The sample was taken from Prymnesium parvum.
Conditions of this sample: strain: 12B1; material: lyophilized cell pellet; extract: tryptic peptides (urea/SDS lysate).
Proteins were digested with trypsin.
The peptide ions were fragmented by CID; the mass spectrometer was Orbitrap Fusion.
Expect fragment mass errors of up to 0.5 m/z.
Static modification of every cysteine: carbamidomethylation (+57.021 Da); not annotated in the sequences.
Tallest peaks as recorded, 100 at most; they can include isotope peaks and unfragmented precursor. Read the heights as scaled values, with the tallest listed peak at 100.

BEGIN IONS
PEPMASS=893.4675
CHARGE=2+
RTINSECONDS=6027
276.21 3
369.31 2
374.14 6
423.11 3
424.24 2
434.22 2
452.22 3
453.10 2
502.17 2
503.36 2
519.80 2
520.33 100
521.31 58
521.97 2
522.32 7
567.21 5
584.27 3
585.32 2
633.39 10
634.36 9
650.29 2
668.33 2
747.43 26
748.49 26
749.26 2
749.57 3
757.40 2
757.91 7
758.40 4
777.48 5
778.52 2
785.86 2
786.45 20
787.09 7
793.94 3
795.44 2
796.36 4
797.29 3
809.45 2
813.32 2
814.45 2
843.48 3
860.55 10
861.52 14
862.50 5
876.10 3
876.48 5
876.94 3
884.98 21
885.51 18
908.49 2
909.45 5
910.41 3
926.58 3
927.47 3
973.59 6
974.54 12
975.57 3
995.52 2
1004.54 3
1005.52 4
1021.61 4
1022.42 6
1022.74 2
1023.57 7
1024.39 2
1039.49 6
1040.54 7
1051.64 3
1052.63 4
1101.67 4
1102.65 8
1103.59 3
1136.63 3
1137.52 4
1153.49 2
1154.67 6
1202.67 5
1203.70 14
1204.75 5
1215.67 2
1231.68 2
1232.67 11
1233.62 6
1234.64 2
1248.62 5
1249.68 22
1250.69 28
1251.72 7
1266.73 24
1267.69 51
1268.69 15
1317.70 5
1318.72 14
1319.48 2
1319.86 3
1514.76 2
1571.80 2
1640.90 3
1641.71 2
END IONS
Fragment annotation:
276.21: y2
520.33: y4
633.39: y5
747.43: y6
860.55: y7
973.59: y8
1101.67: y9
1202.67: y10
1317.70: y11
584.27: b6
926.58: b9
1039.49: b10
1153.49: b11
1266.73: b12
452.22: b5-NH3
567.21: b6-NH3
668.33: b7-NH3
795.44: b8-H2O
796.36: b8-NH3
908.49: b9-H2O
909.45: b9-NH3
1021.61: b10-H2O
1136.63: b11-NH3
1248.62: b12-H2O
1249.68: b12-NH3
797.29: b8-NH3 13C
910.41: b9-NH3 13C
Putative peptide: TNGPVDTQLINIPFEK (0.99)
Molecular formula: C80H128N20O26 | Bond coverage: 9 of 15 | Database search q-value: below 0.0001 | Taxon: Prymnesium parvum | Neutral mass: 1784.920 Da